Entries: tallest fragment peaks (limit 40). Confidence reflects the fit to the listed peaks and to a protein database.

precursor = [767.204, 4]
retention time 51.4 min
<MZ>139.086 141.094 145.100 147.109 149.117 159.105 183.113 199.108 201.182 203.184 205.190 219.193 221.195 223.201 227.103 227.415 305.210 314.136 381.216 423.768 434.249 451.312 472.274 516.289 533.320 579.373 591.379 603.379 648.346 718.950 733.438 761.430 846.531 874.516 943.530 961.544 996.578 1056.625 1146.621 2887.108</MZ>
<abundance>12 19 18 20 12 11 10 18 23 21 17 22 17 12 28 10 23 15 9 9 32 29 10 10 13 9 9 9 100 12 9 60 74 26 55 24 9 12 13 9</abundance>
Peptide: [iTRAQ8plex]-EVDILSLPESELSAK[iTRAQ8plex]PGLQK[iTRAQ8plex], probability 99%
Share of listed intensity explained: 64%
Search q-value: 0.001
Protein's organism: Capra hircus
Assignments:
| m/z | ion |
|---|---|
| 199.108 | internal PE-CO |
| 227.103 | internal PE |
| 305.210 | tag ion |
| 423.768 | y_5++ |
| 434.249 | b_1 |
| 451.312 | y_1 |
| 533.320 | b_2 |
| 579.373 | y_2 |
| 648.346 | b_3 |
| 718.950 | y_8++ |
| 733.438 | a_4 |
| 761.430 | b_4 |
| 846.531 | y_5 |
| 874.516 | b_5 |
| 943.530 | b_6-H2O |
| 961.544 | b_6 |
| 996.578 | y_13++ |
| 1056.625 | b_7-H2O |

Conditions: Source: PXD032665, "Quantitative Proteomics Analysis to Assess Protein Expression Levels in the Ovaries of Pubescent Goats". The sample analysed here came from Capra hircus. Experimental condition: strain: Anhui white goat; material: ovary; itraq mix: prepubertal and pubertal ovaries. The proteins had been digested by trypsin. MS used: Q Exactive HF.